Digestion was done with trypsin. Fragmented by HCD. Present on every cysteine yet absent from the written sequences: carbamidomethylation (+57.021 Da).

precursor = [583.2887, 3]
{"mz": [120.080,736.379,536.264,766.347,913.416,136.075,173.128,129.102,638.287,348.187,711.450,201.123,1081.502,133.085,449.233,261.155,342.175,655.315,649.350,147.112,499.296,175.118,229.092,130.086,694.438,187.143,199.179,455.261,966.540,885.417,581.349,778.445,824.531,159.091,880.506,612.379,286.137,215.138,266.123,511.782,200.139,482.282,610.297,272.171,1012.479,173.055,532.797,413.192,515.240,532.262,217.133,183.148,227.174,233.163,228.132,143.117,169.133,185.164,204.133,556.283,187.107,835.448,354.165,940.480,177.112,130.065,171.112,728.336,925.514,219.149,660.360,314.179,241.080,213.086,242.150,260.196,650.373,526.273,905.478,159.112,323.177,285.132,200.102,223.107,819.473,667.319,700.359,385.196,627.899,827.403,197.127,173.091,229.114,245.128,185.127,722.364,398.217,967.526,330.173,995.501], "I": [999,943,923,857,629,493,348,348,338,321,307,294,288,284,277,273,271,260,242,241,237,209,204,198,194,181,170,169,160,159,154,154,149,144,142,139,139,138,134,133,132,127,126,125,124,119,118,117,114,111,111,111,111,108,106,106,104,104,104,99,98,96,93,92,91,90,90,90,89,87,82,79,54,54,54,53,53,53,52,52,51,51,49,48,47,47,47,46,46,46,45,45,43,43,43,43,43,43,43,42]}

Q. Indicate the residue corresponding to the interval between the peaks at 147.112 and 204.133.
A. The residue matching the gap of 57.021 is glycine (G), residue mass 57.021.

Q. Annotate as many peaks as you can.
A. 147.11 -> y1 +K | 204.13 -> y2 +G | 261.16 -> y3 +G | 348.19 -> y4 +S | 449.23 -> y5 +T | 536.26 -> y6 +S | 649.35 -> y7 +L | 736.38 -> y8 +S | 835.45 -> y9 +V | 241.08 -> b2 +[Gln->pyro-Glu]-QE | 354.17 -> b3 +L | 638.29 -> b5 +FH | 766.35 -> b6 +Q | 913.42 -> b7 +F | 1012.48 -> b8 +V | 129.10 -> y1-H2O | 130.09 -> y1-NH3 | 187.11 -> y2-NH3 | 330.17 -> y4-H2O | 1081.50 -> b9-H2O | 213.09 -> a2 | 610.30 -> a5 | 885.42 -> a7 | 173.13 -> int SL-CO | 201.12 -> int SL | 266.12 -> int HQ | 285.13 -> int FH | 398.22 -> int LFH | 413.19 -> int FHQ | 526.27 -> int LFHQ | 120.08 -> F immonium

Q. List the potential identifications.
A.
#1 [Gln->pyro-Glu]-QELFHQFVSLSTSGGK (0.99)